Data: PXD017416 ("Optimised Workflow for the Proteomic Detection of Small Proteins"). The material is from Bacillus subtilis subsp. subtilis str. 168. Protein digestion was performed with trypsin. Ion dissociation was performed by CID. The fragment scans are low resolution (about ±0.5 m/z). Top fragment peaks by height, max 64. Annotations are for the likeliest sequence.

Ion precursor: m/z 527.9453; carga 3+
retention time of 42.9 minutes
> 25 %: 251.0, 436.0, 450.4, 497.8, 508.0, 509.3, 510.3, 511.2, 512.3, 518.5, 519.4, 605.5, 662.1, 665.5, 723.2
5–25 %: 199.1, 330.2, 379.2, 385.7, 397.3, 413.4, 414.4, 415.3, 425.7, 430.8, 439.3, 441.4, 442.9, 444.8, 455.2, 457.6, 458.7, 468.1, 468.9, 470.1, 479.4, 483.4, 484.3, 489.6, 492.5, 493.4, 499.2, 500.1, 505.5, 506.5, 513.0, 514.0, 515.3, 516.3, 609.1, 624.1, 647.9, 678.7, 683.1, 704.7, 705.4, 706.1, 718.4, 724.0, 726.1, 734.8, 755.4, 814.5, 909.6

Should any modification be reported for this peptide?
The answer is no.

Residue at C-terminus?
That is lysine (K).

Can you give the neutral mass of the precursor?
Taking the proton mass 1.00728 off the m/z and then multiplying by 3 gives 1580.814 Da.

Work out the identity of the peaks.
385.7: y6++ | 450.4: y7++ | 484.3: y4-NH3 | 508.0: y8++ | 605.5: b10++ | 609.1: y10++ | 662.1: b11++ | 665.5: y11++ | 683.1: b6 | 718.4: b12++ | 723.2: y12++

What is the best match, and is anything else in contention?
HDLSDDELRQLLK (confident, 99%)

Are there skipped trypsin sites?
Yes, 1; the enzyme did not cut after R9.

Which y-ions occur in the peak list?
y6, y7, y8, y10, y11 and y12.

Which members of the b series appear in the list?
b6, b10, b11 and b12.